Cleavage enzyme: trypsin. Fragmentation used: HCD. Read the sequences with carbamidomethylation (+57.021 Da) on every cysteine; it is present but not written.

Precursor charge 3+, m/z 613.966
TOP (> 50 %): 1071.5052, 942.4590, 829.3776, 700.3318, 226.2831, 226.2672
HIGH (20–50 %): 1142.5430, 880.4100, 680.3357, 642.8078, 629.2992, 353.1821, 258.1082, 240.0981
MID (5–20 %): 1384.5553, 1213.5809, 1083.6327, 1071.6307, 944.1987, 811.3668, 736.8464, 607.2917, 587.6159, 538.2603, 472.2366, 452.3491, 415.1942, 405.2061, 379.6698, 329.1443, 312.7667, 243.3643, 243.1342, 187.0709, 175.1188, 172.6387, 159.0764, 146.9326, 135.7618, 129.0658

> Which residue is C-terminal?
R, arginine.

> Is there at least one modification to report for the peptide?
No, none.

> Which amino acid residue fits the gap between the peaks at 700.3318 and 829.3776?
The separation is 129.0458, consistent with glutamate (E) at residue mass 129.0426.

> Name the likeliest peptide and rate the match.
QQLADAAAELEASHTER
Confidence: 99%

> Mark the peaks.
internal AS 159.08
y1 175.12
internal AD 187.07
b2-NH3 240.10
internal EL 243.13
internal ADA 258.11
internal ADAA 329.14
b3-NH3 353.18
y3 405.21
y7^2+ 415.19
b5-H2O 538.26
y11^2+ 607.29
y5 629.30
y12^2+ 642.81
b7-H2O 680.34
y6 700.33
y7-H2O 811.37
y7 829.38
b9-H2O 880.41
y8 942.46
y9 1071.51
y10 1142.54
y11 1213.58

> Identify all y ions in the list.
y1, y3, y5, y6, y7, y8, y9, y10, y11 and y12.

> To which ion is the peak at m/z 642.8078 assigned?
The ion y12^2+ accounts for m/z 642.8078: the last 12 residues (AAAELEASHTER), charge 2+.